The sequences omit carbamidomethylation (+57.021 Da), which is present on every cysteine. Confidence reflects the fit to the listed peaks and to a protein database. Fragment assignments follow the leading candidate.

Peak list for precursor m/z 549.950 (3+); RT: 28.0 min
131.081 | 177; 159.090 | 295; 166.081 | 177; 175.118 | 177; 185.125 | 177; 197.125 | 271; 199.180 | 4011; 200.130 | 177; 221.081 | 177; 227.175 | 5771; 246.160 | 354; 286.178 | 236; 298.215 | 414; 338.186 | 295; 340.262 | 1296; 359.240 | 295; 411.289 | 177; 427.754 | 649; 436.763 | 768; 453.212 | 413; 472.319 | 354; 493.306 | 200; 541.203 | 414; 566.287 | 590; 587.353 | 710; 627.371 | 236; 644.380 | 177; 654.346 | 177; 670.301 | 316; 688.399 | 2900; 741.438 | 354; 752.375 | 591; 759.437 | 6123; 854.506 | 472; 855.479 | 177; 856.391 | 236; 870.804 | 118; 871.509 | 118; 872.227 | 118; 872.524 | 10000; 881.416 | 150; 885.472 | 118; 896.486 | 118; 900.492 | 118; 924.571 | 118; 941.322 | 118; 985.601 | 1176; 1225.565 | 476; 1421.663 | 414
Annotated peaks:
W immonium 159.09
y(1) 175.12
a(2) 199.18
b(2) 227.18
y(2) 338.19
y(3) 453.21
y(4) 566.29
internal PVSEQE 670.30
y(5) 752.38
y(6) 881.42
b(8) 896.49
y(9) 1225.57
y(11) 1421.66
Best candidate: LLPVSEQEWIDYR
Reliability: confident
PTMs: none
Bonds covered: 8 of 12
Probably mixed in: ILIATDLLAR [z=2] - b(3) 340.26, y(3) 359.24, y(5) 587.35, b(6) 627.37, y(6) 688.40, y(7) 759.44, y(8) 872.52, y(9) 985.60

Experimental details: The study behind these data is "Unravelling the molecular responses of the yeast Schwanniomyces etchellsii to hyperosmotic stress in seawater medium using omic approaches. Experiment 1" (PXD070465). Recorded for this sample: organism: Schwanniomyces etchellsii; strain: CECT 11406; material: yeast cells. For digestion, trypsin was used. Instrument for these spectra: TripleTOF 6600+.